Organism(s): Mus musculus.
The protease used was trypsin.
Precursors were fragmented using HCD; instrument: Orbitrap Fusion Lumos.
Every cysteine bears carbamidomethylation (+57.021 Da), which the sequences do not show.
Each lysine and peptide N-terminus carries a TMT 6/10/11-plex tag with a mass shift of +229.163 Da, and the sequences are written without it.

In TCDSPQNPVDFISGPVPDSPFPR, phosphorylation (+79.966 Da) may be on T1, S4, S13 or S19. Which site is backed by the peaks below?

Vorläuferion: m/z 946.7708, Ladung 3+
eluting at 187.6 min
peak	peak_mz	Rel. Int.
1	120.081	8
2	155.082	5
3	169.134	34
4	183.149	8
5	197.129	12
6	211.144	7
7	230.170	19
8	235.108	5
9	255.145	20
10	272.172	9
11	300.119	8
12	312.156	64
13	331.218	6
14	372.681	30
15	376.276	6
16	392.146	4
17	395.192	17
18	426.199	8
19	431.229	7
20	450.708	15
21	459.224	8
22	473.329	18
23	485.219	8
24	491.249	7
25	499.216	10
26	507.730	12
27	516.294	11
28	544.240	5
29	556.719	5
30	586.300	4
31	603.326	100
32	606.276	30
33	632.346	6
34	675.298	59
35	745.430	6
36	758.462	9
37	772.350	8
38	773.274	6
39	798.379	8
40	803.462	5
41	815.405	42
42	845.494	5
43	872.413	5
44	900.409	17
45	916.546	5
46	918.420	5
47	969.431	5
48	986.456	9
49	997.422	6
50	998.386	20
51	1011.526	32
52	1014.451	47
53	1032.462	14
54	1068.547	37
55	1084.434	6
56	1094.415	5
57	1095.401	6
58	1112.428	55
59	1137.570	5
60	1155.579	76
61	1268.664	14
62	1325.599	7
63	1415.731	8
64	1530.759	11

S4 is the site: TCDS[+79.9663]PQNPVDFISGPVPDSPFPR. Modification at S4 explains b1 at 331.218, b2 at 491.249 and b3 at 606.276; modification at T1 does not. The evidence from b6 at 998.386, b7 at 1112.428 and y11 at 1155.579 fits S4 and not S13. Judged by y5 at 603.326, b7 at 1112.428 and y11 at 1155.579, the fit is to S4 and not to S19.

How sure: 99%
Peak labels:
ion	m/z
y5	603.326
y11	1155.579
int(PVD)	312.156
b4-H3PO4	675.298
b7	1112.428
b7-H3PO4	1014.451
y7	815.405
y10	1068.547
int(PV-CO)	169.134
y9	1011.526
b3	606.276
y2-NH3	255.145
b6	998.386
intact tag	230.170
b6-H3PO4	900.409
y12	1268.664
int(PV)	197.129
y14	1530.759
y4	516.294
y2	272.172
y13	1415.731
int(NPVD)	426.199
imm F	120.081
b5-H3PO4	772.350
int(PVDF)	459.224
y7-NH3	798.379
int(PDS)	300.119
b2	491.249
b10-H3PO4	1325.599
b4	773.274
a7	1084.434
b7-NH3	1095.401
b1	331.218
int(PDSPF)	544.240
b7-H2O	1094.415
int(GP)	155.082
y11-H2O	1137.570
y5-NH3	586.300